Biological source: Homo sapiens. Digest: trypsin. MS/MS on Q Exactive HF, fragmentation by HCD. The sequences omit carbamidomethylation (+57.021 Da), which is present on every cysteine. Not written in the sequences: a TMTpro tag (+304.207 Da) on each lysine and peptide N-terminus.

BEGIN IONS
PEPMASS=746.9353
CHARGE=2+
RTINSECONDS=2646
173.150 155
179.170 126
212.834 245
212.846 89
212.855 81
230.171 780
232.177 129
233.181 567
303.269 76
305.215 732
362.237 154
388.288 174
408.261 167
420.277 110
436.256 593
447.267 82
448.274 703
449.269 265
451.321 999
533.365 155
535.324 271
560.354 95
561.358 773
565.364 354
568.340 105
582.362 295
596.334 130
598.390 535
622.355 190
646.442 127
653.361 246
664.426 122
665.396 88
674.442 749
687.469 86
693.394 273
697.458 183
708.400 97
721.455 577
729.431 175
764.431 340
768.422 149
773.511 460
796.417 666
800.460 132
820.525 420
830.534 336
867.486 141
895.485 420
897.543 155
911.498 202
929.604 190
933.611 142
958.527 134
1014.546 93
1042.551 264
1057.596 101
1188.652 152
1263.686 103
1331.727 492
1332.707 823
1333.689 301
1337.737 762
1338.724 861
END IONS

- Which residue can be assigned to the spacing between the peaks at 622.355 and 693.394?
  The match is alanine (A): gap 71.039, residue mass 71.037.

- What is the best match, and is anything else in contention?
  MVSAAFMK - 0.90

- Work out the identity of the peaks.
    451.321 y1
  582.362 y2
  729.431 y3
  800.460 y4
  1057.596 y7
  436.256 b1
  535.324 b2
  622.355 b3
  693.394 b4
  764.431 b5
  911.498 b6
  1042.551 b7
  408.261 a1
  665.396 a4
  1014.546 a7
  305.215 tag ion

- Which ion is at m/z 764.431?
  Peak at m/z 764.431, assigned b5: the first 5 residues (MVSAA), charge 1+.

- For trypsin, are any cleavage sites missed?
  None.

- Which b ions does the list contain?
  b1, b2, b3, b4, b5, b6 and b7.

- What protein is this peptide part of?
  DNA replication licensing factor MCM3 (MCM3, P25205), residues 562 to 569.